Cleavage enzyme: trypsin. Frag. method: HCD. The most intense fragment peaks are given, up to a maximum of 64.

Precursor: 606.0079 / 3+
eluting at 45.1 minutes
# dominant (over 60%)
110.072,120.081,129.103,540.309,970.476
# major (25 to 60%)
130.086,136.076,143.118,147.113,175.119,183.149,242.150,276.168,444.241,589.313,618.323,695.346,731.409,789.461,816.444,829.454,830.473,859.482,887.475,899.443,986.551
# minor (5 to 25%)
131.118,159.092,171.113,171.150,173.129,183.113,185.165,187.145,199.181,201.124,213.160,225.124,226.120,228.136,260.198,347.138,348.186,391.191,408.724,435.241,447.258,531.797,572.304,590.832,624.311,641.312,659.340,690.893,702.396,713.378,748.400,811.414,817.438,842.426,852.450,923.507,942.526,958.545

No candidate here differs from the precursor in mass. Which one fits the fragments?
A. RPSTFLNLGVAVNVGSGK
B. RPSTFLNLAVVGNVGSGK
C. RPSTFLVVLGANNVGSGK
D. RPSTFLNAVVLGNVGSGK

RPSTFLNAVVLGNVGSGK, choice D. Totals of matched b and y ions: 10 for A, 9 for B, 6 for C and 13 for D.

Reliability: near certain
Explained peaks: immonium F at 120.081, y1-H2O+ at 129.103, y1-NH3+ at 130.086, y1+ at 147.113, y4+ at 348.186, b7++ at 408.724, b8-H2O++ at 435.241, b8++ at 444.241, y5+ at 447.258, b5+ at 589.313, y7+ at 618.323, b6+ at 702.396, y8+ at 731.409, b7+ at 816.444, y9+ at 830.473, a8+ at 859.482, b8+ at 887.475, a9+ at 958.545, b9+ at 986.551